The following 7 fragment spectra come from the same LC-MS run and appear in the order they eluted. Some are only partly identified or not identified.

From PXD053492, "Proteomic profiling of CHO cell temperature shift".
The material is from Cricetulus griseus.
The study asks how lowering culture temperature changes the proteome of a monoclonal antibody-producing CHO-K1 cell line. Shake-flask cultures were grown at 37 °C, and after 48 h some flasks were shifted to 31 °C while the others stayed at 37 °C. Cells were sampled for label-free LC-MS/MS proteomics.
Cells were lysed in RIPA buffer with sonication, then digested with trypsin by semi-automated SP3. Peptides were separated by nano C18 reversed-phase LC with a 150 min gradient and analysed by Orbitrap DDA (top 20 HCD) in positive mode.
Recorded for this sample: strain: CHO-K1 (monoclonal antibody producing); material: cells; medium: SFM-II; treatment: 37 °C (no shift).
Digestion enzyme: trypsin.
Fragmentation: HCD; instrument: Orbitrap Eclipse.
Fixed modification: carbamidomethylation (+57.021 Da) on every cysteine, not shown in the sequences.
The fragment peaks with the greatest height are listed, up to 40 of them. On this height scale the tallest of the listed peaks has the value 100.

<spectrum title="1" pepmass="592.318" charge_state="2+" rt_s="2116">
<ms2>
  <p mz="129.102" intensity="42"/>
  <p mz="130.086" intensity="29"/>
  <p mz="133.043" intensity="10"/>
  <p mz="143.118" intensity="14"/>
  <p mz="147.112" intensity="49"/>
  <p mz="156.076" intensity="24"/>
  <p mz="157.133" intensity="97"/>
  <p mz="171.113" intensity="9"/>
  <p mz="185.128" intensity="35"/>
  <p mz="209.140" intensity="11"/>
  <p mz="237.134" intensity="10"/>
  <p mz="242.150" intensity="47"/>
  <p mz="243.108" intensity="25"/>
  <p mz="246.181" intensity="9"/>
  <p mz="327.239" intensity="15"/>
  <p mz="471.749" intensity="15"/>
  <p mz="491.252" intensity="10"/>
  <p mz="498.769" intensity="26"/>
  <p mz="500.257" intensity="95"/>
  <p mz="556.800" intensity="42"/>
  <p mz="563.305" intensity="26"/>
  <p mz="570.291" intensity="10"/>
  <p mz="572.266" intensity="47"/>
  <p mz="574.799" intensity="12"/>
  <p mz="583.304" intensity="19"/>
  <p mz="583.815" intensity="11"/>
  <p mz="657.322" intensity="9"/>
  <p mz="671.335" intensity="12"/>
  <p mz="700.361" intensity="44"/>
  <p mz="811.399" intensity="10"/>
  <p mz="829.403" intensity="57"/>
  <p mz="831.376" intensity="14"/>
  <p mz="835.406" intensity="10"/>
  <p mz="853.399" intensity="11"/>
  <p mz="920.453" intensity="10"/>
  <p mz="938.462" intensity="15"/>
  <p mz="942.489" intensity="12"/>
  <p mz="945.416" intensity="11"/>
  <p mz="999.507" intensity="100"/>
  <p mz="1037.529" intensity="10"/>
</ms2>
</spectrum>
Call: ALGLEHSETVK (99%)
Fragment assignments: 999.507 [y9+], 157.133 [a2+], 500.257 [y9++], 829.403 [y7+], 147.112 [y1+], 242.150 [b3+], 700.361 [y6+], 129.102 [y1-H2O+], 556.800 [y10++], 185.128 [b2+], 130.086 [y1-NH3+], 563.305 [y5+], 471.749 [y8++], 938.462 [b9+], 143.118 [internal LG-CO], 942.489 [y8+], 920.453 [b9-H2O+], 1037.529 [b10+], 491.252 [y9-H2O++], 811.399 [y7-H2O+], 246.181 [y2+], 171.113 [internal LG]

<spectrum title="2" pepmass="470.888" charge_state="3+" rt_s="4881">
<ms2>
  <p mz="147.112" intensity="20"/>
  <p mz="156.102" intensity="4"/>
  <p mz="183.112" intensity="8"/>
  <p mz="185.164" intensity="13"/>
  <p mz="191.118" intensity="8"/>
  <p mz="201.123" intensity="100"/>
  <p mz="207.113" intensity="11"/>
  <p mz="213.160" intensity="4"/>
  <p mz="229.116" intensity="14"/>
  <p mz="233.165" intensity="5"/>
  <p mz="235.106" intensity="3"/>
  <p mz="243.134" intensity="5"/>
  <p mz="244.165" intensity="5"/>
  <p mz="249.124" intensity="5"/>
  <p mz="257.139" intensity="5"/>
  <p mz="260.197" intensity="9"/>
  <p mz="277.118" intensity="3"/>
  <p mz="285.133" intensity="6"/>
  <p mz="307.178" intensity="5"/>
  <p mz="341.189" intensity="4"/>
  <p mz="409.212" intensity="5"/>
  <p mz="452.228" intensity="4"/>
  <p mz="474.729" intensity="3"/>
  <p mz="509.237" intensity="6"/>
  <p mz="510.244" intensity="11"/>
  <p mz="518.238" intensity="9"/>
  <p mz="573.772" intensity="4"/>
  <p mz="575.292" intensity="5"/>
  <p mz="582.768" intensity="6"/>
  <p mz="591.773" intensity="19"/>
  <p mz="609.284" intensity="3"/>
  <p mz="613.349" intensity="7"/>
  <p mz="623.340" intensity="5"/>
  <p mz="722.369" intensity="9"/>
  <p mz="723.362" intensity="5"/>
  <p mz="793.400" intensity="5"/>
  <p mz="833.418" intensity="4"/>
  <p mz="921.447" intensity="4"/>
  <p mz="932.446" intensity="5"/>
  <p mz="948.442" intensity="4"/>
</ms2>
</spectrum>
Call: DLFSDGH(ox)SEFLK (70%); other (30%)
Fragment assignments: 201.123 [a2+], 147.112 [y1+], 591.773 [y10++], 229.116 [b2+], 207.113 [internal FS-CO], 518.238 [y9++], 260.197 [y2+], 509.237 [y9-H2O++], 582.768 [y10-H2O++], 623.340 [y5+], 249.124 [internal EF-CO], 948.442 [y8+], 833.418 [y7+], 277.118 [internal EF], 235.106 [internal FS], 474.729 [y8++]

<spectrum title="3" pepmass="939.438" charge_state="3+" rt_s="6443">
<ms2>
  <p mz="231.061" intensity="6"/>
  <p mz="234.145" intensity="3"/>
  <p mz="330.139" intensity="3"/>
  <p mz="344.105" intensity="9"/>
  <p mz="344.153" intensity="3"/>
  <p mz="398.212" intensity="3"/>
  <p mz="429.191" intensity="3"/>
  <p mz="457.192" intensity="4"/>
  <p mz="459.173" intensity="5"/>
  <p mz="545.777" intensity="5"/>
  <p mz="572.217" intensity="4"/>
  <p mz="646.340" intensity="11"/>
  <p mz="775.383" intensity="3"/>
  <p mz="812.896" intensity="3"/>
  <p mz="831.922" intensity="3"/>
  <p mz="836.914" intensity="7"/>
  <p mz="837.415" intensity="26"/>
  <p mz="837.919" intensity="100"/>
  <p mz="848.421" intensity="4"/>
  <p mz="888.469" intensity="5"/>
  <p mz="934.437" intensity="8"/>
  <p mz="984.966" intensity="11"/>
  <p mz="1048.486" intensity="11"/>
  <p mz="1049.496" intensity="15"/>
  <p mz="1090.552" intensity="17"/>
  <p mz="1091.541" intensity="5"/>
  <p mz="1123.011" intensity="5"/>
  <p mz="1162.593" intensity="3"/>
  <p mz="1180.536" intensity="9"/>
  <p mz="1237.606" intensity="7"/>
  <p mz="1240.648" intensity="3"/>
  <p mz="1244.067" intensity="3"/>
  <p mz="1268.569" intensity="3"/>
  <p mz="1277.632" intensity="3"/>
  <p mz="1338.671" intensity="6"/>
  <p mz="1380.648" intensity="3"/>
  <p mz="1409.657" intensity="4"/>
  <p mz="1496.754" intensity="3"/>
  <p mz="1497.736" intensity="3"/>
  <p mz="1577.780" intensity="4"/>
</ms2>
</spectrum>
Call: NSQLDLMSKEDFMNICIEPDTVSK picked at isotope +2 (85%); other (15%)
Fragment assignments: 1049.496 [y9+ iso1], 1048.486 [y9+], 646.340 [y6+], 888.469 [y8+], 775.383 [y7+], 330.139 [b3+], 234.145 [y2+]

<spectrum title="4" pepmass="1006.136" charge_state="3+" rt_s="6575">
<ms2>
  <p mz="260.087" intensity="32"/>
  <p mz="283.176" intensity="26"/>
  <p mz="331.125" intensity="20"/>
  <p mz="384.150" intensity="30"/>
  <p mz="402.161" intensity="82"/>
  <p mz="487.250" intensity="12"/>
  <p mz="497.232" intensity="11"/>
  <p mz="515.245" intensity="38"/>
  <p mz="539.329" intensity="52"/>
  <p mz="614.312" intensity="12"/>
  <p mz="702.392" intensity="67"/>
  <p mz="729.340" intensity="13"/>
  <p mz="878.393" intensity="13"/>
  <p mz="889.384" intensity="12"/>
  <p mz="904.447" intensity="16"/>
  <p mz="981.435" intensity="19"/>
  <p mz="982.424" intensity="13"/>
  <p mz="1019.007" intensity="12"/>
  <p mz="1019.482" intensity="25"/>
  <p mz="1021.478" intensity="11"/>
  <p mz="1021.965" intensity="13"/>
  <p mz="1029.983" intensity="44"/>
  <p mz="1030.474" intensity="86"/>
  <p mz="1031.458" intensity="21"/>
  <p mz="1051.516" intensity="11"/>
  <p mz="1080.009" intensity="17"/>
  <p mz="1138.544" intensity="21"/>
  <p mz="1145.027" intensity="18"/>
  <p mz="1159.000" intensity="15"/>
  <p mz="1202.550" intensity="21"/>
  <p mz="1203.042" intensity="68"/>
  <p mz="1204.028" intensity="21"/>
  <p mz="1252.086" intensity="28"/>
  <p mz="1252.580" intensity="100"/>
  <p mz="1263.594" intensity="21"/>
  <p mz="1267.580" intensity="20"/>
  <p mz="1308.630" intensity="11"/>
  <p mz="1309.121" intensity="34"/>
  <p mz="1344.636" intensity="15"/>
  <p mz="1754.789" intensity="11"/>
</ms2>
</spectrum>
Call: SGDAAIVDMLSGKPM(ox)CVESFSDYPPLGR picked at isotope +1 (75%); SGDAAIVDM(ox)LSGKPMCVESFSDYPPLGR picked at isotope +1 (15%)
The peaks do not settle the modification site.
Fragment assignments (first sequence): 402.161 [b5+], 702.392 [y6+], 539.329 [y5+], 515.245 [b6+], 260.087 [b3+], 384.150 [b5-H2O+], 283.176 [internal GKP], 1138.544 [y10+], 331.125 [b4+], 904.447 [y8+], 729.340 [b8+], 1021.965 [y18++], 487.250 [a6+], 614.312 [b7+], 1051.516 [y9+], 497.232 [b6-H2O+]

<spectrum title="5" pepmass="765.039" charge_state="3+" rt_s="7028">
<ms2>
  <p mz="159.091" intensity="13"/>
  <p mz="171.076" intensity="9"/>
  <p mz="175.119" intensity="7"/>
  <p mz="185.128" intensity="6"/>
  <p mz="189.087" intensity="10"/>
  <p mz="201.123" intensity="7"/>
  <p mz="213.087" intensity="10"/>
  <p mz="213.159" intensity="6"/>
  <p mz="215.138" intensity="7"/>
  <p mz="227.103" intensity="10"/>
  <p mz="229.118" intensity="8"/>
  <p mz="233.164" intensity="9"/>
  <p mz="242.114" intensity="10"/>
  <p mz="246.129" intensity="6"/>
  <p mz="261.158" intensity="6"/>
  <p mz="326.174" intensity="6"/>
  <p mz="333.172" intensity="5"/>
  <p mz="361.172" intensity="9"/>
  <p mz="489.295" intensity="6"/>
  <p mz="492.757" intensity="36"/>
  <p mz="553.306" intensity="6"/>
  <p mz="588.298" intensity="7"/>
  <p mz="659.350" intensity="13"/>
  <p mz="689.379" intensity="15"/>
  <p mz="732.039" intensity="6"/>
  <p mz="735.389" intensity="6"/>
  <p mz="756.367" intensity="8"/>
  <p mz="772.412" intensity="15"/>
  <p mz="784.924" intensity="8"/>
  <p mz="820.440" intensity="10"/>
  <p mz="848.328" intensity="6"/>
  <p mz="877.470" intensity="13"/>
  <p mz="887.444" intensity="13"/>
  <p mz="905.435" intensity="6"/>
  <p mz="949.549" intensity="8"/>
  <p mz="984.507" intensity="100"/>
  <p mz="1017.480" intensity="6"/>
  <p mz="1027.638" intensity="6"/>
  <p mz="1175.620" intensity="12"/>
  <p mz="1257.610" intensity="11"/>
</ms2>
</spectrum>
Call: STATPLTMTMCLPDLNEIQR picked at isotope +1 (90%)
Fragment assignments: 984.507 [y8+], 492.757 [y8++], 659.350 [y5+], 887.444 [y7+], 1257.610 [y10+], 189.087 [b2+], 242.114 [b3-H2O+], 213.087 [internal PD], 171.076 [b2-H2O+], 361.172 [b4+], 229.118 [internal DL], 201.123 [internal DL-CO], 175.119 [y1+], 215.138 [internal LT], 1017.480 [b10-H2O+], 553.306 [b6-H2O+]

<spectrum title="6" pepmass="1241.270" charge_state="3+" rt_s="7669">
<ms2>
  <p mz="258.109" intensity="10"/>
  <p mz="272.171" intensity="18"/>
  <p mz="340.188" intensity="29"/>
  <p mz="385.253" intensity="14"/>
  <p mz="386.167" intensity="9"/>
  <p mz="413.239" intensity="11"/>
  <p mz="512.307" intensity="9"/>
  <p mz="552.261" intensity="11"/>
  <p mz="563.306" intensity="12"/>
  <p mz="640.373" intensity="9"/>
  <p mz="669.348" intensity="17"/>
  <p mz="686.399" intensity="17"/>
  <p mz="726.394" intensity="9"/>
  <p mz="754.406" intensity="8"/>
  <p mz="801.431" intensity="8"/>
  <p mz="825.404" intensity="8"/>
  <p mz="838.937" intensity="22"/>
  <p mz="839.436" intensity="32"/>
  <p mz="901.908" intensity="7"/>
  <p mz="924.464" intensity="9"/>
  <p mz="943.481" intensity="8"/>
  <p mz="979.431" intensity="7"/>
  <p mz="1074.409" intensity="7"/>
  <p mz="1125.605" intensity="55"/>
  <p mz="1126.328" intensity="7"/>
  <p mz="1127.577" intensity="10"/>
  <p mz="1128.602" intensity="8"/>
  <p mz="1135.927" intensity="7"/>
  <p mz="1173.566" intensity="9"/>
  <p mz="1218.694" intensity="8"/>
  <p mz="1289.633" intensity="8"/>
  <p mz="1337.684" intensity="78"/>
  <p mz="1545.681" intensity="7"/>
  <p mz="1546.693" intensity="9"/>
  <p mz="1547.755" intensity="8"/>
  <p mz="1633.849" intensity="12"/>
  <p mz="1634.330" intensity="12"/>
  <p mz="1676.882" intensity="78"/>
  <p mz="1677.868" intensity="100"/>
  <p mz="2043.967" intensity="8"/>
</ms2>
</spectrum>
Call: VALEVQNSTTEDEEQEQIPELPDPNLDMGILPR picked at isotope +2 (85%); other (15%)
Fragment assignments: 1337.684 [y12+], 1676.882 [y15+], 1125.605 [y10+], 839.436 [y15++ iso1], 340.188 [internal IPE], 838.937 [y15++], 272.171 [y2+], 686.399 [y6+], 669.348 [y12++], 385.253 [y3+], 563.306 [y10++], 413.239 [b4+], 258.109 [internal EQ], 924.464 [b9-H2O+], 1546.693 [b14+ iso1], 512.307 [b5+], 640.373 [b6+], 386.167 [internal QEQ], 754.406 [b7+], 801.431 [y7+], 1545.681 [b14+]

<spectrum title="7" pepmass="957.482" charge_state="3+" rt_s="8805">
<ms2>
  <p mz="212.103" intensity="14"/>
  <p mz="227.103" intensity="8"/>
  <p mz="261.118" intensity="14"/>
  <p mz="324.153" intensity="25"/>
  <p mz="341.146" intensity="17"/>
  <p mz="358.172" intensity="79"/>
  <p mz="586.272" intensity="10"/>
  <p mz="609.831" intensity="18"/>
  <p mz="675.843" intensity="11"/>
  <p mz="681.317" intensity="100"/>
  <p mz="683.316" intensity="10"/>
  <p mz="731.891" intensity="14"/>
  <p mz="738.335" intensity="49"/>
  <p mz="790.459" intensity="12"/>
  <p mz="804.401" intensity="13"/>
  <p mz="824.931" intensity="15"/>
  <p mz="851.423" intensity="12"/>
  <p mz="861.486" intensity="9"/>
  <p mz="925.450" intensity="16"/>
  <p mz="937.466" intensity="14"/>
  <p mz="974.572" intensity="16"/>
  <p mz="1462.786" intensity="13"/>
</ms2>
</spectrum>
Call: AAHGVLLQALDEMLADAEAVLGPPEPNQ picked at isotope +1 (90%)
Fragment assignments: 681.317 [y6+], 358.172 [y3+], 738.335 [y7+], 324.153 [internal PPE], 609.831 [b12++], 341.146 [y3-NH3+], 974.572 [b10+], 824.931 [b16++], 261.118 [y2+], 212.103 [internal PN], 731.891 [b14++], 1462.786 [b14+], 790.459 [b8+], 851.423 [y8+], 861.486 [b9+], 227.103 [internal PE]